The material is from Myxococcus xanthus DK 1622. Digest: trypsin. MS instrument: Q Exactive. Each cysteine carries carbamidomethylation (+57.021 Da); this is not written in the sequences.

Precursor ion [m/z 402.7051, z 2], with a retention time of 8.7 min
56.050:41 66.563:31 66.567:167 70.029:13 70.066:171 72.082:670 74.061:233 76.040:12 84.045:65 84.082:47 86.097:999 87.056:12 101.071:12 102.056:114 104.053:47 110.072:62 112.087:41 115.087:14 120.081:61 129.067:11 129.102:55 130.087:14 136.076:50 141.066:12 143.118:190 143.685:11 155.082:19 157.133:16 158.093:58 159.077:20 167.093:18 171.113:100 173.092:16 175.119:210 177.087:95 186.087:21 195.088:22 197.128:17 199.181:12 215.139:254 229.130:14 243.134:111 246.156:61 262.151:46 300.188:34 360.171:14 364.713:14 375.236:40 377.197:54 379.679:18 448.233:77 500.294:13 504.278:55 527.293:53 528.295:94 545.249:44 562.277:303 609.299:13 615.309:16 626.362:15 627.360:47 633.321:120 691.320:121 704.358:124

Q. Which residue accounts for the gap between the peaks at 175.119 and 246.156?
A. Gap of 71.037 observed, consistent with residue mass 71.037 for alanine (A).

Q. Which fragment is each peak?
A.
- 175.12: y1
- 246.16: y2
- 377.20: y3
- 448.23: y4
- 562.28: y5
- 691.32: y6
- 243.13: b2
- 158.09: y1-NH3
- 229.13: y2-NH3
- 360.17: y3-NH3
- 545.25: y5-NH3
- 215.14: a2
- 186.09: internal NA
- 84.05: imm(E-H2O)
- 86.10: imm(L/I)
- 87.06: imm(N)
- 102.06: imm(E)
- 104.05: imm(M)
- 112.09: imm(R-NH3)

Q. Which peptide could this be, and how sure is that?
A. LENAMAR
Probability correct: 99%

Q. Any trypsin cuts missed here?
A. There are none.

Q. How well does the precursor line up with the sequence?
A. The m/z calculates to 402.7053, so the error is -0.4 ppm.